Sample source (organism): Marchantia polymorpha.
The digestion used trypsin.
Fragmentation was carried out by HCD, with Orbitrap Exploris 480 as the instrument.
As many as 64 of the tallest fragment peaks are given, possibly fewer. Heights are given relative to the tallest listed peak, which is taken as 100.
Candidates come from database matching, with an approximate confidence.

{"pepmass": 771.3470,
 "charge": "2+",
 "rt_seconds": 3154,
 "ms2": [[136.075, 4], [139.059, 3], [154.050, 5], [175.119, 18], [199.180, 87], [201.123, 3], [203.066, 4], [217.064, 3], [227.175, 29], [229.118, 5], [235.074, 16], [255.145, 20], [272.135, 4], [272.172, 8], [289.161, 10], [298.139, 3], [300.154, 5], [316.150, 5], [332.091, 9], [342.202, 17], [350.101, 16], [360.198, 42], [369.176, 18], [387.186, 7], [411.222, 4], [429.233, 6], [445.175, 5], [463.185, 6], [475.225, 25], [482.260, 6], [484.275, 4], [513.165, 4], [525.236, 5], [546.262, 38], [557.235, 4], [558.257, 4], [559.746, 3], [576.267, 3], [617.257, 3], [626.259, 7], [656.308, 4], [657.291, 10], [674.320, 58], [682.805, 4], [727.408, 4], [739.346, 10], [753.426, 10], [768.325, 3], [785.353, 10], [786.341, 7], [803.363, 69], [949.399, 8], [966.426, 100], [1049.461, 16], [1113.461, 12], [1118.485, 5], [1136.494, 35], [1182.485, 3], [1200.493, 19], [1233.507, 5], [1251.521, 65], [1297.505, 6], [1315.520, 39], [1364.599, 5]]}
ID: LLDSM(+15.99)YEQADANR (confidence 0.99)
Mods: oxidation on M5 | Error: -2.2 ppm | Explained intensity: 87% | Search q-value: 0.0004 | Precursor neutral mass: 1540.679 Da | Termini: one end was not made by the enzyme | Residues whose order the peaks leave open: none
Assigned peaks: y1 (175.119); y2 (289.161); y3 (360.198); y4 (475.225); y5 (546.262); y6 (674.320); y7 (803.363); y8 (966.426); y9 (1113.461); y9²⁺ (557.235); y10 (1200.493); y11 (1315.520); b2 (227.175); b3 (342.202); b4 (429.233); b5 (576.267); y2-NH3 (272.135); y6-H2O (656.308); y6-NH3 (657.291); y7-H2O (785.353); y7-NH3 (786.341); y8-NH3 (949.399); y9-CH4SO²⁺ (525.236); y10-CH4SO (1136.494); y11-CH4SO (1251.521); y11-H2O (1297.505); y12-CH4SO (1364.599); b4-H2O (411.222); b5-H2O (558.257); b9-H2O (1049.461); a2 (199.180); parent-CH4SO²⁺ (739.346); int LD-CO (201.123); int DS (203.066); int SM(+15.99)-H2O (217.064); int LD (229.118); int SM(+15.99) (235.074); int LDS-H2O (298.139); int LDS (316.150); int DSM(+15.99)-H2O (332.091); int DSM(+15.99) (350.101); int LDSM(+15.99) (463.185); int DSM(+15.99)Y (513.165); imm(Y) (136.075)